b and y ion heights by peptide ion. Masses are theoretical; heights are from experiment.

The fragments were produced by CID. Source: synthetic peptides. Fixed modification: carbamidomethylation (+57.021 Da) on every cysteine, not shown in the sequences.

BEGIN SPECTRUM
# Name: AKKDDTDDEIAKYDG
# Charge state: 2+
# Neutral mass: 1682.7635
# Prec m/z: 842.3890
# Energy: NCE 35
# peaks
328.234 | 21 <b3>; 354.130 | 33 <y3>; 387.685 | 2 <b7 2+>;
398.198 | 6 <y7 2+>; 443.261 | 40 <b4>; 482.225 | 125 <y4>;
509.720 | 6 <b9 2+>; 513.225 | 10 <y9 2+>; 553.262 | 150 <y5>;
558.288 | 109 <b5>; 566.262 | 11 <b10 2+>; 601.780 | 40 <b11 2+>;
621.262 | 10 <y11 2+>; 659.336 | 36 <b6>; 665.828 | 283 <b12 2+>;
666.346 | 283 <y6>; 742.823 | 250 <y13 2+>; 747.360 | 423 <b13 2+>;
774.363 | 211 <b7>; 795.388 | 215 <y7>; 804.873 | 1000 <b14 2+>;
889.390 | 177 <b8>; 910.415 | 147 <y8>; 1018.432 | 104 <b9>;
1025.442 | 35 <y9>; 1126.490 | 135 <y10>; 1131.516 | 276 <b10>;
1202.554 | 318 <b11>; 1241.517 | 73 <y11>; 1330.649 | 83 <b12>;
1356.544 | 91 <y12>; 1484.639 | 40 <y13>; 1493.712 | 2 <b13>;
1612.734 | 2 <y14>
END SPECTRUM

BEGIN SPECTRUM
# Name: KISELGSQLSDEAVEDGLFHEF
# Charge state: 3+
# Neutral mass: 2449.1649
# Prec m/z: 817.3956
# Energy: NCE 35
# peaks
242.186 | 9 <b2>; 286.176 | 25 <b5 2+>; 290.132 | 3 <y4 2+>;
295.129 | 35 <y2>; 329.218 | 10 <b3>; 358.203 | 10 <b7 2+>;
375.184 | 13 <y6 2+>; 422.232 | 9 <b8 2+>; 432.188 | 135 <y3>;
458.261 | 23 <b4>; 497.219 | 20 <y8 2+>; 522.290 | 9 <b10 2+>;
546.753 | 55 <y9 2+>; 571.345 | 50 <b5>; 579.256 | 259 <y4>;
582.272 | 7 <y10 2+>; 628.366 | 42 <b6>; 644.325 | 84 <b12 2+>;
646.793 | 4 <y11 2+>; 679.844 | 111 <b13 2+>; 692.340 | 130 <y5>;
704.307 | 34 <y12 2+>; 715.398 | 114 <b7>; 729.378 | 282 <b14 2+>;
747.823 | 43 <y13 2+>; 749.362 | 169 <y6>; 793.899 | 421 <b15 2+>;
804.365 | 85 <y14 2+>; 843.457 | 43 <b8>; 851.413 | 246 <b16 2+>;
864.389 | 235 <y7>; 868.394 | 20 <y15 2+>; 879.923 | 73 <b17 2+>;
936.465 | 387 <b18 2+>; 940.421 | 40 <y17 2+>; 956.541 | 184 <b9>;
993.431 | 333 <y8>; 996.963 | 62 <y18 2+>; 1010.000 | 359 <b19 2+>;
1043.573 | 21 <b10>; 1061.484 | 36 <y19 2+>; 1078.529 | 948 <b20 2+>;
1092.500 | 146 <y9>; 1105.000 | 52 <y20 2+>; 1143.050 | 1000 <b21 2+>;
1158.600 | 47 <b11>; 1163.537 | 60 <y10>; 1287.643 | 18 <b12>;
1292.579 | 21 <y11>; 1358.680 | 38 <b13>; 1407.606 | 21 <y12>;
1457.748 | 7 <b14>; 1494.638 | 7 <y13>; 1607.722 | 1 <y14>;
1701.818 | 2 <b16>
END SPECTRUM

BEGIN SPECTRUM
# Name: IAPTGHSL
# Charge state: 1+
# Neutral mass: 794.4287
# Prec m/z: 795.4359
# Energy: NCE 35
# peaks
282.181 | 4 <b3>; 356.193 | 29 <y3>; 383.229 | 3 <b4>;
413.214 | 32 <y4>; 440.250 | 3 <b5>; 514.262 | 14 <y5>;
577.309 | 249 <b6>; 611.315 | 1000 <y6>; 664.341 | 177 <b7>;
682.352 | 60 <y7>
END SPECTRUM

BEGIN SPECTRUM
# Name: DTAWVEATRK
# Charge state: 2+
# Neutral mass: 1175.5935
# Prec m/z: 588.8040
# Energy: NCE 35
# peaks
217.082 | 28 <b2>; 288.119 | 83 <b3>; 303.214 | 39 <y2>;
352.208 | 27 <y6 2+>; 404.262 | 102 <y3>; 445.248 | 389 <y7 2+>;
474.198 | 231 <b4>; 475.299 | 376 <y4>; 480.767 | 462 <y8 2+>;
531.291 | 678 <y9 2+>; 573.267 | 117 <b5>; 604.341 | 817 <y5>;
702.309 | 50 <b6>; 703.410 | 1000 <y6>; 773.346 | 15 <b7>;
874.394 | 7 <b8>; 889.489 | 281 <y7>; 960.526 | 82 <y8>;
1030.495 | 89 <b9>
END SPECTRUM

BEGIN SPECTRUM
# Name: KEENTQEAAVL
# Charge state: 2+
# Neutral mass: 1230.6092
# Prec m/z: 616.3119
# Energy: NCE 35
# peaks
231.170 | 81 <y2>; 258.145 | 3 <b2>; 302.207 | 12 <y3>;
365.672 | 1 <b6 2+>; 373.245 | 9 <y4>; 387.187 | 12 <b3>;
430.193 | 4 <b7 2+>; 465.712 | 26 <b8 2+>; 501.230 | 416 <b4>;
550.765 | 1000 <b10 2+>; 602.278 | 32 <b5>; 630.346 | 6 <y6>;
730.337 | 28 <b6>; 731.393 | 20 <y7>; 845.436 | 4 <y8>;
859.379 | 29 <b7>; 930.416 | 46 <b8>; 974.479 | 4 <y9>;
1001.453 | 402 <b9>; 1100.522 | 36 <b10>; 1103.521 | 1 <y10>
END SPECTRUM